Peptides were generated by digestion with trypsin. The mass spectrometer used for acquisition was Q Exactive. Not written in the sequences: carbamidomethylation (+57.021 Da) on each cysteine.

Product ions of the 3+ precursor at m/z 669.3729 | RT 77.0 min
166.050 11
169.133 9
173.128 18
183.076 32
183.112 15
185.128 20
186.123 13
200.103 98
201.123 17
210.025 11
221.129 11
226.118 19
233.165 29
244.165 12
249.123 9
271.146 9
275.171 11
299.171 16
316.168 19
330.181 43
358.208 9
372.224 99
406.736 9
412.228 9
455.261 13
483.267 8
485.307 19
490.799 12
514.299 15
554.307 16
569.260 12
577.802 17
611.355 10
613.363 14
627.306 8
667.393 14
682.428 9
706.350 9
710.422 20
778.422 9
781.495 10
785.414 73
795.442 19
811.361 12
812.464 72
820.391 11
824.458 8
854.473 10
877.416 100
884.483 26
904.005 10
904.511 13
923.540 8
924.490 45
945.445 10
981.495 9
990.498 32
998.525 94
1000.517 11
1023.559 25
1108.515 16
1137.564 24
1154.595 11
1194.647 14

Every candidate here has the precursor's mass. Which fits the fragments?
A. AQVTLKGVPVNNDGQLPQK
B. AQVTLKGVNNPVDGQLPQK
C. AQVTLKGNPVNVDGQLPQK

C, namely AQVTLKGNPVNVDGQLPQK. The matched b and y ions number 10 for A, 11 for B and 16 for C.

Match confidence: confident, 99%
Explained peaks:
173.128 → VT-CO internal
183.076 → b2-NH3
183.112 → VT-H2O internal
186.123 → KG internal
200.103 → b2
201.123 → VT internal
226.118 → PQ internal
275.171 → y2
299.171 → b3
372.224 → y3
406.736 → b8(2+)
455.261 → b9(2+)
485.307 → y4
611.355 → b12(2+)
613.363 → y5
785.414 → y7
795.442 → b8-NH3
812.464 → b8
854.473 → y16(2+)
884.483 → y8
904.005 → y17(2+)
904.511 → y17(2+)+i
981.495 → y9-NH3
998.525 → y9
1194.647 → y11
Probably mixed in: LAMVEQLAAHGAK, 2+, precursor 669.86. Ions: b2 185.128, b3 316.168, y4 412.228, y5 483.267, y6 554.307, y7 667.393, y9 924.490, y10 1023.559, y11 1154.595